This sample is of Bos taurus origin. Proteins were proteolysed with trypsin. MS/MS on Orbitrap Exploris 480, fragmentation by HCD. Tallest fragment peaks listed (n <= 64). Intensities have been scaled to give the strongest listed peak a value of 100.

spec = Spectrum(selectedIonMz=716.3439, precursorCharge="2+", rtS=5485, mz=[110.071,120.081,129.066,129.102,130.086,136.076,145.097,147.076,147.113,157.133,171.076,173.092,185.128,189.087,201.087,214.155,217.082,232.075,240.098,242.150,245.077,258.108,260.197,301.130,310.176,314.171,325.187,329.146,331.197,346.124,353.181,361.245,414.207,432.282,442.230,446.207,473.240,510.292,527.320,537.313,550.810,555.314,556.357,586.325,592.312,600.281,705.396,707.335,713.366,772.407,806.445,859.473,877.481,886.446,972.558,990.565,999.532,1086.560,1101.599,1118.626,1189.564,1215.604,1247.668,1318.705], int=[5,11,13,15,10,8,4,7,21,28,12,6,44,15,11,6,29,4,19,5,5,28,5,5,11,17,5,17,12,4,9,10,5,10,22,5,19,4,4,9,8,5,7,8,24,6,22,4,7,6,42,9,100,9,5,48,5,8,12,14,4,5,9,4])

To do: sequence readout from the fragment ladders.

Converting the precursor at m/z 716.3439 (2+) to neutral mass gives 1430.673 Da.

With water plus a proton (19.018) as the starting point, the y ladder from the C-terminus reads:
y1 147.113: +128.095 = K
y2 310.176: +163.063 = Y
y3 473.240: +163.064 = Y
y4 586.325: +113.085 = L/I
y5 772.407: +186.082 = W
y6 886.446: +114.039 = N
y7 999.532: +113.086 = L/I
y8 1086.560: +87.028 = S
y9 1215.604: +129.044 = E
Last y -> MH+ (whole peptide): 216.08 = possibly D + T, or E + S (order not shown)

b ladder, starting at 1.007 for a proton, read from the N-terminus:
b2 217.082: +216.075 = possibly D + T, or E + S (order not shown)
b3 346.124: +129.042 = E

Together the steps give [216.075]ESLNWLYYK, with each open stretch written as its mass. Read L as L or I.

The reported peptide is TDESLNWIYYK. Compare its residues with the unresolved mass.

TD accounts for the 216.075 gap (calc. 216.075).
The whole peptide comes to 1430.672 Da, against 1430.673 measured.

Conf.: almost certain
Explained peaks:
129.102: y1-H2O
130.086: y1-NH3
136.076: Y immonium
147.113: y1
189.087: a2
217.082: b2
310.176: y2
346.124: b3
473.240: y3
586.325: y4
707.335: parent-H2O(2+)
772.407: y5
886.446: y6
999.532: y7
1086.560: y8
1215.604: y9
Likely co-fragmented peptide: LAEQIATLC[+57.0215]ATLK, 2+, precursor 716.40. Ions: b2 185.128, y2 260.197, b3 314.171, y3 361.245, y4 432.282, b4 442.230, b5 555.314, y5 592.312, y6 705.396, y7 806.445, y8 877.481, y9 990.565, y10 1118.626, y11 1247.668, y12 1318.705